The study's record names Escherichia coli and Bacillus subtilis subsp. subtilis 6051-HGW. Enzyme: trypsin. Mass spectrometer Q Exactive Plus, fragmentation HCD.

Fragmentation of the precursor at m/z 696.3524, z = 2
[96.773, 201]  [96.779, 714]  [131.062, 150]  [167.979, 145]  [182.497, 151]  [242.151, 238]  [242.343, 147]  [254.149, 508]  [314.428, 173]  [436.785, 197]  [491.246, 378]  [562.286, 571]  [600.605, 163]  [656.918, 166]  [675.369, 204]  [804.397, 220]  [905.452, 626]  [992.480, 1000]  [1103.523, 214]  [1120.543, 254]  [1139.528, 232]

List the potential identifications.
1) ASIQSTEIAGTGEK 0.99

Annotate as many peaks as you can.
992.480 (y10), 905.452 (y9), 562.286 (y6), 254.149 (b3-H2O), 491.246 (y5), 1120.543 (y11), 242.151 (internal IQ), 804.397 (y8), 1103.523 (y11-NH3), 675.369 (y7)